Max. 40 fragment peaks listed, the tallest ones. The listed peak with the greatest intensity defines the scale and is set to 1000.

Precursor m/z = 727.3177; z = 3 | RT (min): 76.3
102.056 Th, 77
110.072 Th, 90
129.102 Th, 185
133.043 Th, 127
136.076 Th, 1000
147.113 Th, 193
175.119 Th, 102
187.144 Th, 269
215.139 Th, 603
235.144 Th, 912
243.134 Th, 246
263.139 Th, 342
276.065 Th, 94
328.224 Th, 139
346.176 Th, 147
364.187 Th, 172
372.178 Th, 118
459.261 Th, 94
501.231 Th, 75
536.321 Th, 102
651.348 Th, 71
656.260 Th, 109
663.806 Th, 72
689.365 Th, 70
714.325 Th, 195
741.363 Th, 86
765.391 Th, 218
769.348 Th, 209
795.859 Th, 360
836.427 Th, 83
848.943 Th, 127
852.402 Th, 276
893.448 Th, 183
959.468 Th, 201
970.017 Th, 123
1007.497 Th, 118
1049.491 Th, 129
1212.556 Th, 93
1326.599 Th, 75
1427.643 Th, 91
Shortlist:
#1 MHGLC(cam)GIC(cam)DENGANDFTLR (99%)
Mods: carbamidomethylation on C5 and carbamidomethylation on C8; Chemical formula: C88H138N28O31S3; Monoisotopic mass: 2178.9245 Da; Error: +3.1 ppm; Share of listed intensity explained: 19%; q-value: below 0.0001; Protein: von Willebrand factor (Vwf, Q8CIZ8); Residues: 2081-2099; Species: Mus musculus; Residues the ladder does not order: M1-G6, C8-E10, F16-L18
Fragment annotation: 765.391 (y6); 769.348 (b7); 893.448 (y8); 133.043 (immonium C(cam)); 1007.497 (y9); 656.260 (b6); 536.321 (y4); 175.119 (y1); 110.072 (immonium H); 836.427 (y7); 102.056 (immonium E); 651.348 (y5)

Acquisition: The sample originates from Mus musculus. Recorded for this sample: genotype: wild type; health: healthy. The proteins were cleaved with trypsin. The spectra come from Q Exactive HF-X, and fragmentation was by HCD.